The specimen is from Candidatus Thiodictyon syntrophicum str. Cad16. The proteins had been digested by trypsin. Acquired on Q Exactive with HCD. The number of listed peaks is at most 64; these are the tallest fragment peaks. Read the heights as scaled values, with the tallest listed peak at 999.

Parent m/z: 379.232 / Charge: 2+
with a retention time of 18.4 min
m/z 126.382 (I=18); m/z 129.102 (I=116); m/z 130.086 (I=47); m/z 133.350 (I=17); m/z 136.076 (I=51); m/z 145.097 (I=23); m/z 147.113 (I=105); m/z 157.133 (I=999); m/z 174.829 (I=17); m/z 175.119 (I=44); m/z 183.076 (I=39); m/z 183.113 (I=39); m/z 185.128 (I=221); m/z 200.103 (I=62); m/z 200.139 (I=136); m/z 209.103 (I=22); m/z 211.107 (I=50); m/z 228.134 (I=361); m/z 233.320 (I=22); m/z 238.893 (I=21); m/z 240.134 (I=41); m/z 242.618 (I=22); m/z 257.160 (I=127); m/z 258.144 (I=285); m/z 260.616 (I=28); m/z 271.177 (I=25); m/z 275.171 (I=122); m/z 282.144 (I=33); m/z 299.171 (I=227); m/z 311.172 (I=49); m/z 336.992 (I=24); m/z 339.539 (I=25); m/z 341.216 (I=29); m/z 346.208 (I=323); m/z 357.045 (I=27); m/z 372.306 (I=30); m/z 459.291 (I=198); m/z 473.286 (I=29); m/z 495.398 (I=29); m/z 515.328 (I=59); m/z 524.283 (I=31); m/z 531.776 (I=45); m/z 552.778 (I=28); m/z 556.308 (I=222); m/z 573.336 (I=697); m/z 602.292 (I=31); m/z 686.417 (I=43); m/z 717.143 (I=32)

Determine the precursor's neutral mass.
(m/z − 1.00728) × 2 = 756.449 Da.

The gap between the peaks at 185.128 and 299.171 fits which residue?
Taking the difference yields 114.043, in agreement with asparagine (N), residue mass 114.043.

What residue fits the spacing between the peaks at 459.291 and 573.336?
The step is 114.045; asparagine (N) has residue mass 114.043 and matches it.

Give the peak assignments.
y1 +K = 147.11; y2 +Q = 275.17; y3 +A = 346.21; y4 +L = 459.29; y5 +N = 573.34; y6 +L = 686.42; b2 +AL = 185.13; b3 +N = 299.17; y1-H2O = 129.10; y1-NH3 = 130.09; y2-H2O = 257.16; y2-NH3 = 258.14; y5-NH3 = 556.31; b3-NH3 = 282.14; a2 = 157.13; a3 = 271.18; internal AQ = 200.10; internal LN-CO = 200.14; internal LN = 228.13; internal LNL = 341.22

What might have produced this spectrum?
ALNLAQK
Confidence: near certain, 99%

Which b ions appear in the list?
b2 and b3.